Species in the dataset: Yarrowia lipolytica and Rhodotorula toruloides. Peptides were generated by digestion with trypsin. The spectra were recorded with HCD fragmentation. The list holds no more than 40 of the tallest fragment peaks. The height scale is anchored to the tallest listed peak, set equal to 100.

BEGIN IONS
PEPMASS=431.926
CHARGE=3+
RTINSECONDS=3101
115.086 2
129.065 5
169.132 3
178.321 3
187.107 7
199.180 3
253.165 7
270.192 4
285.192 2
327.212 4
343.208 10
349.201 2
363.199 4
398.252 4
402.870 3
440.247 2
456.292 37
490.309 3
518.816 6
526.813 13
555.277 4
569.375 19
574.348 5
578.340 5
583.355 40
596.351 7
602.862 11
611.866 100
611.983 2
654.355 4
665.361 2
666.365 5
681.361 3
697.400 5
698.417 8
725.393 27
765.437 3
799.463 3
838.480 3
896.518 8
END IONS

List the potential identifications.
  AGLRPTELLRPA, secure

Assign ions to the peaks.
611.866,y11(2+)
583.355,y10(2+)
456.292,y4
725.393,b7
569.375,y5
526.813,y9(2+)
602.862,b11(2+)
343.208,y3
698.417,y6
896.518,y8
187.107,y2
596.351,b6
697.400,a7
129.065,b2
574.348,y10-H2O(2+)
578.340,b6-H2O
363.199,b7(2+)
398.252,b4
270.192,internal LR
327.212,internal GLR
838.480,b8
799.463,y7
285.192,y5(2+)
440.247,y8-NH3(2+)